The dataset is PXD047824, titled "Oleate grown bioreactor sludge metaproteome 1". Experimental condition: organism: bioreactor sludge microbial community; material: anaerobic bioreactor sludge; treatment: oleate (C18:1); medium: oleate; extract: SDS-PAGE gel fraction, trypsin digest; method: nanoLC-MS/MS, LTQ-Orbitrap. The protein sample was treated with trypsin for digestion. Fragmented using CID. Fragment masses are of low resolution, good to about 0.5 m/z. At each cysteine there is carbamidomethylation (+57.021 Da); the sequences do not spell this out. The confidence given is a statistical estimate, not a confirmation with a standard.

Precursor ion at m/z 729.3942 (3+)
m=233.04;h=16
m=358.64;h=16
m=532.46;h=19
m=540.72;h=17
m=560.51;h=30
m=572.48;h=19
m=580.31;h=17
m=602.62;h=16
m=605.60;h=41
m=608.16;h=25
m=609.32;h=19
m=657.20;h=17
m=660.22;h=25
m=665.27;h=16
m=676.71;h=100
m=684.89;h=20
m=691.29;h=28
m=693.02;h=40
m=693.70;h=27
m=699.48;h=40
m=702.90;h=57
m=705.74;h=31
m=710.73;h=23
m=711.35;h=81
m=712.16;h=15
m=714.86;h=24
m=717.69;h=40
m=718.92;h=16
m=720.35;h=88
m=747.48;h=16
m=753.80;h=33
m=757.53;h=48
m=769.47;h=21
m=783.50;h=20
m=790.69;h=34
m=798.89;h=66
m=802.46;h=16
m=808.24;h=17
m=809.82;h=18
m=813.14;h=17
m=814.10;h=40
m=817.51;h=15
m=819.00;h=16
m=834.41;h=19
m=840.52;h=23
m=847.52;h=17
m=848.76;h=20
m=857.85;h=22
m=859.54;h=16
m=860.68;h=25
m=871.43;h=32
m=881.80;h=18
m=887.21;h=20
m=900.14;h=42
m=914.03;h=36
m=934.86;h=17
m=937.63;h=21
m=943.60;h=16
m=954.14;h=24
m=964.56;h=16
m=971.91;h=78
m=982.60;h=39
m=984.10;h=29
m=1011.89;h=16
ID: LMDLSLECNKPVTLGITGPK (0.90)
PTMs: only the fixed ones
Formula: C95H164N24O30S2
Calculated mass: 2185.1487 Da
Share of listed intensity explained: 21%
Cleavages seen: 8 of 19
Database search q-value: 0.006
Order not fixed by the main ion series: L1-D3, C8-K10, P11-L14, G15-T17, G18-K20
Ions assigned:
971.91  b18++ or y18++
757.53  y14++
693.02  y13++
814.10  y15++
982.60  y10
914.03  y17++
857.85  y16++
769.47  y8-NH3
572.48  y6
808.24  b14++
943.60  b17++
802.46  b7